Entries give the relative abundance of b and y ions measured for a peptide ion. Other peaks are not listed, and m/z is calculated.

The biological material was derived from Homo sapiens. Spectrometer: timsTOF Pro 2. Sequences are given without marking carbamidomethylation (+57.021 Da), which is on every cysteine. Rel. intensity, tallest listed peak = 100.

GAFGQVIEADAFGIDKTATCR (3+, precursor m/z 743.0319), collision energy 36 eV
-----
• 276.134 66 <b3>
• 333.156 66 <b4>
• 461.214 89 <b5>
• 507.234 75 <y4>
• 511.258 69 <y9 2+>
• 560.283 66 <b6>
• 608.282 17 <y5>
• 620.311 15 <y11 2+>
• 677.825 35 <y12 2+>
• 713.343 65 <y13 2+>
• 736.377 15 <y6>
• 777.865 80 <y14 2+>
• 834.406 86 <y15 2+>
• 851.404 100 <y7>
• 883.941 38 <y16 2+>
• 976.481 46 <y18 2+>
• 1021.510 35 <y9>
• 1050.015 40 <y19 2+>
• 1168.578 17 <y10>
• 1239.615 31 <y11>
-----

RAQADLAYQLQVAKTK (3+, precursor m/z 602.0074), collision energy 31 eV
-----
• 248.160 32 <y2>
• 328.180 48 <b6 2+>
• 356.204 23 <b3>
• 363.698 15 <b7 2+>
• 427.241 31 <b4>
• 445.230 7 <b8 2+>
• 447.293 52 <y4>
• 509.259 28 <b9 2+>
• 539.816 7 <y9 2+>
• 542.268 100 <b5>
• 546.361 38 <y5>
• 565.801 12 <b10 2+>
• 655.352 36 <b6>
• 674.420 36 <y6>
• 679.365 30 <b12 2+>
• 689.390 20 <y12 2+>
• 726.389 60 <b7>
• 787.504 36 <y7>
• 824.457 6 <y15 2+>
• 829.455 26 <b15 2+>
• 889.453 32 <b8>
• 915.562 26 <y8>
• 1017.511 6 <b9>
• 1078.625 6 <y9>
• 1130.595 19 <b10>
• 1149.663 6 <y10>
• 1258.654 19 <b11>
• 1357.722 8 <b12>
-----

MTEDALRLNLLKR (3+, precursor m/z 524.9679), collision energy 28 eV
-----
• 303.214 32 <y2>
• 378.758 6 <y6 2+>
• 416.298 29 <y3>
• 456.809 25 <y7 2+>
• 513.351 15 <y8 2+>
• 529.382 38 <y4>
• 548.869 53 <y9 2+>
• 606.383 39 <y10 2+>
• 643.425 16 <y5>
• 670.904 42 <y11 2+>
• 721.428 100 <y12 2+>
• 756.509 6 <y6>
• 912.610 6 <y7>
• 930.471 13 <b8>
-----

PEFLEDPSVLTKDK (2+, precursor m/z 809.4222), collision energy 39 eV
-----
• 227.103 100 <b2>
• 262.140 38 <y2>
• 374.171 59 <b3>
• 390.235 35 <y3>
• 487.255 41 <b4>
• 491.282 56 <y4>
• 604.366 54 <y5>
• 616.298 14 <b5>
• 703.435 39 <y6>
• 731.325 45 <b6>
• 887.520 86 <y8>
• 915.409 12 <b8>
• 1002.547 48 <y9>
• 1014.478 45 <b9>
• 1127.562 34 <b10>
• 1131.589 73 <y10>
• 1228.610 14 <b11>
• 1244.673 71 <y11>
• 1356.705 12 <b12>
• 1391.742 49 <y12>
• 1471.731 29 <b13>
• 1520.784 12 <y13>
-----

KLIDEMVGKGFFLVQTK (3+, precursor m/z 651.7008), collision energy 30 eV
-----
• 355.270 32 <b3>
• 376.219 30 <y3>
• 470.297 16 <b4>
• 475.287 51 <y4>
• 562.827 37 <y10 2+>
• 588.372 100 <y5>
• 612.361 43 <y11 2+>
• 677.881 75 <y12 2+>
• 735.440 37 <y6>
• 739.907 13 <b13 2+>
• 742.403 39 <y13 2+>
• 799.916 29 <y14 2+>
• 829.449 30 <b7>
• 856.458 53 <y15 2+>
• 886.470 13 <b8>
• 913.000 37 <y16 2+>
• 939.530 45 <y8>
• 1124.646 28 <y10>
-----

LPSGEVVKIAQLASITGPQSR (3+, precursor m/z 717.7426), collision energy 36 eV
-----
• 484.240 10 <b5>
• 487.262 10 <y4>
• 544.284 10 <y5>
• 645.331 42 <y6>
• 758.416 20 <y7>
• 845.448 31 <y8>
• 916.485 36 <y9>
• 923.556 49 <b9>
• 971.042 100 <y19 2+>
• 1029.569 29 <y10>
• 1228.664 11 <y12>
-----

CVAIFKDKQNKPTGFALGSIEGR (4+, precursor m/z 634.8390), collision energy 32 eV
-----
• 260.106 42 <b2>
• 331.143 17 <b3>
• 361.183 38 <y3>
• 366.206 19 <y7 2+>
• 444.228 44 <b4>
• 474.267 38 <y4>
• 475.259 17 <y9 2+>
• 561.299 32 <y5>
• 591.296 28 <b5>
• 618.321 100 <y6>
• 666.867 8 <y13 2+>
• 731.405 34 <y7>
• 802.442 47 <y8>
• 867.953 9 <b15 2+>
• 903.472 17 <b16 2+>
• 909.479 35 <y17 2+>
• 949.510 32 <y9>
• 988.525 38 <b18 2+>
• 1006.532 16 <y10>
• 1107.579 35 <y11>
• 1188.655 21 <y22 2+>
• 1204.614 21 <b10>
• 1204.632 8 <y12>
-----

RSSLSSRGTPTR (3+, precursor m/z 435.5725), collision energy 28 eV
-----
• 373.219 49 <y3>
• 444.257 100 <b4>
• 474.267 62 <y4>
• 531.289 14 <y5>
-----

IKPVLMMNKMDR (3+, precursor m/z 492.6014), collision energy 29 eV
-----
• 290.146 13 <y2>
• 421.186 26 <y3>
• 438.307 27 <b4>
• 463.206 29 <y7 2+>
• 519.748 100 <y8 2+>
• 549.281 23 <y4>
• 569.282 35 <y9 2+>
• 617.809 43 <y10 2+>
• 663.324 72 <y5>
• 794.365 62 <y6>
• 925.405 86 <y7>
• 1038.489 27 <y8>
• 1137.558 60 <y9>
-----

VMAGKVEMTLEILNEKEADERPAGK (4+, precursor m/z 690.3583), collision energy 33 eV
-----
• 302.153 39 <b3>
• 422.220 46 <y8 2+>
• 474.238 73 <b9 2+>
• 487.270 59 <b5>
• 586.338 73 <b6>
• 657.368 36 <y6>
• 672.331 87 <y12 2+>
• 715.381 35 <b7>
• 728.873 43 <y13 2+>
• 785.415 22 <y14 2+>
• 843.432 41 <y8>
• 846.421 36 <b8>
• 849.936 57 <y15 2+>
• 906.479 100 <y16 2+>
• 957.002 24 <y17 2+>
• 972.474 10 <y9>
• 1022.523 76 <y18 2+>
• 1087.044 21 <y19 2+>
• 1100.569 42 <y10>
• 1136.578 37 <y20 2+>
• 1189.596 22 <b11>
• 1229.612 22 <y11>
• 1343.655 25 <y12>
• 1569.823 23 <y14>
-----